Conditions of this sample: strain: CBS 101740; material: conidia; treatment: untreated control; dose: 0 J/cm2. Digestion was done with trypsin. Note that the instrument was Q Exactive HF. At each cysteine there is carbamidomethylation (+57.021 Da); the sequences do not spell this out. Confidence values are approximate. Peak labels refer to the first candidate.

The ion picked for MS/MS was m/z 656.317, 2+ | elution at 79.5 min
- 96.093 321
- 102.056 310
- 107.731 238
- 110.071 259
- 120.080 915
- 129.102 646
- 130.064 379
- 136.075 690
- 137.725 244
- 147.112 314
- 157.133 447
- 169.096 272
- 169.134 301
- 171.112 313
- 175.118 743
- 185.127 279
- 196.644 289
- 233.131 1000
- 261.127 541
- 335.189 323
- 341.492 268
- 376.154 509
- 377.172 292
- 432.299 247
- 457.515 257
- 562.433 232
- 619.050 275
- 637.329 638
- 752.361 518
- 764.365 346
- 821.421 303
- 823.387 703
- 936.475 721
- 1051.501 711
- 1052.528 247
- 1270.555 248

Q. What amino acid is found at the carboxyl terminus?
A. Arginine, written R.

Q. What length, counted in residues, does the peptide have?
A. Its length is 11 residues.

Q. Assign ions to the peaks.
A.
y1 +R: 175.118
y3 +SD: 377.172
y5 +FI: 637.329
y6 +D: 752.361
y7 +A: 823.387
y8 +L: 936.475
y9 +D: 1051.501
b2 +M(+15.99)L: 261.127
b3 +D: 376.154
a2: 233.131
internal LA-CO: 157.133
internal LA: 185.127
F immonium: 120.080

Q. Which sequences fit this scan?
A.
  M(+15.99)LDLADFISDR: 99%

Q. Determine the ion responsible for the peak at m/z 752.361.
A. Peak m/z 752.361 -> y6: the last 6 residues (DFISDR), charge 1+.

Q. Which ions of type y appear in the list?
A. y1, y3, y5, y6, y7, y8 and y9.

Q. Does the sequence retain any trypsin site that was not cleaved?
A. No missed cleavages.